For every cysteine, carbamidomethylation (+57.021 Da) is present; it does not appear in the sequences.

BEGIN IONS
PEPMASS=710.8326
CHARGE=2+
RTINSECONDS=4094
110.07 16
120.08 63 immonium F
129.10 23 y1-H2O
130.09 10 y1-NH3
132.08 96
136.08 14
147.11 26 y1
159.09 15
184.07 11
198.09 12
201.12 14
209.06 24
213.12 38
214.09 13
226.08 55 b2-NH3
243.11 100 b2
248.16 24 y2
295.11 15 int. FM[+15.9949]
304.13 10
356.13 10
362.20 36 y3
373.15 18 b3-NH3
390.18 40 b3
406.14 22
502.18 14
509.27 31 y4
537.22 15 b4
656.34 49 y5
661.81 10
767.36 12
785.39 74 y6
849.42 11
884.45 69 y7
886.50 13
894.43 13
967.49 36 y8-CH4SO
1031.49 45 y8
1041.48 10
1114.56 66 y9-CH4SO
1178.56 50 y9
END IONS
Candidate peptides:
1) NQFM[+15.9949]VEFFNTK | almost certain
Mods: oxidation on M4
Chemical formula: C65H93N15O19S
Monoisotopic mass: 1419.6493 Da
Matched intensity: 69%
Protein's organism: Danio rerio
Neutral mass: 1419.651 Da

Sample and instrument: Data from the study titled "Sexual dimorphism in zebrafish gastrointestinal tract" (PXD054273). The biological source of the sample is Danio rerio. Sample conditions: material: gastrointestinal tract. Digestion enzyme: trypsin. Spectra from Q Exactive HF, fragmentation method HCD.